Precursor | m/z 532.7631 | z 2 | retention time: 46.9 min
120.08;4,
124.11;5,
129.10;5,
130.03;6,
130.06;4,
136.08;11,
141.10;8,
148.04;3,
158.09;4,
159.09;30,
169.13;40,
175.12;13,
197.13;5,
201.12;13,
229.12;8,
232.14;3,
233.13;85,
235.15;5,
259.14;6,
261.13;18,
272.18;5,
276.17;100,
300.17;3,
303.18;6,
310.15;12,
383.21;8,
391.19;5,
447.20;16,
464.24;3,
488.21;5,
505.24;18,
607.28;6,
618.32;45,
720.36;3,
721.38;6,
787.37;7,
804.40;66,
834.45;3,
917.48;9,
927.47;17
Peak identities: 175.12 is y1; 276.17 is y2; 391.19 is y3; 505.24 is y4; 618.32 is y5; 804.40 is y6; 917.48 is y7; 261.13 is b2; 447.20 is b3; 158.09 is y1-17; 259.14 is y2-17; 488.21 is y4-17; 787.37 is y6-17; 197.13 is b2-64; 383.21 is b3-64; 233.13 is a2; 272.18 is int. LW-28; 300.17 is int. LW; 159.09 is imm(W)
Peptide: M[Oxidation]LWLNDTR
Reliability: 0.99
Other candidates: none in contention
Elemental formula: C46H73N13O14S; Calculated mass: 1063.5121 Da; Mass error: -0.4 ppm; Matched intensity: 72%; Bond coverage: 7 of 7; Protein match: FACT complex subunit Ssrp1 (Ssrp, Q05344); Position in protein: 563-570; Peptide ends: one end was not made by the enzyme; Order taken from the database: none

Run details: This one is from Drosophila melanogaster. Protein digestion was performed with trypsin. Peptides were fragmented with HCD and the spectra were recorded on Q Exactive.